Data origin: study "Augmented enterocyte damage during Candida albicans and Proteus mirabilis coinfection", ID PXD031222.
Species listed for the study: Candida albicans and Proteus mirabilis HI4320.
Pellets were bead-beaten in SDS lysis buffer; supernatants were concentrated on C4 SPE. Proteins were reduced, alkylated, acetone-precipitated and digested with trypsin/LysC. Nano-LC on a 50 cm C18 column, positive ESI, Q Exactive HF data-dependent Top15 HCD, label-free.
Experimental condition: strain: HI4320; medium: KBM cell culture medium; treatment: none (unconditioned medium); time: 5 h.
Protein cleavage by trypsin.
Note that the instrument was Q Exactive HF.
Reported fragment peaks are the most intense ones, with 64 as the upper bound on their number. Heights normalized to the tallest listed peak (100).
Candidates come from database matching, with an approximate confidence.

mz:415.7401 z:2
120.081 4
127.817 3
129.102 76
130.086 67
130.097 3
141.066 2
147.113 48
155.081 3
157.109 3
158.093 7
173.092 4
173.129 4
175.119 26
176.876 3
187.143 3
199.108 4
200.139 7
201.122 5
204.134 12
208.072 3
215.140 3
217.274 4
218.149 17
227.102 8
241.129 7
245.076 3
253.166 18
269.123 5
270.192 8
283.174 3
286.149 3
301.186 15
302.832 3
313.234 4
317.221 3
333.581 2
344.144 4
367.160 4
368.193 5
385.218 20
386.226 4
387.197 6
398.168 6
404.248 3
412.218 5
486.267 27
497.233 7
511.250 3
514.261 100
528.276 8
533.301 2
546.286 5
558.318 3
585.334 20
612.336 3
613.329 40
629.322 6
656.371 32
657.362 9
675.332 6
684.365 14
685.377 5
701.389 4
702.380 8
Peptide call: LRDEVAK (50%); else IRDEVAK (50%)
Peaks accounted for, taking the likeliest candidate:
y1-H2O: 129.102
y1-NH3: 130.086
y1: 147.113
y2-H2O: 200.139
y2-NH3: 201.122
y2: 218.149
int(DE): 245.076
b2-NH3: 253.166
b2: 270.192
y3: 317.221
int(DEV): 344.144
b3-NH3: 368.193
b3: 385.218
a4: 486.267
b4-NH3: 497.233
b4: 514.261
a5: 585.334
b5: 613.329
a6: 656.371
b6: 684.365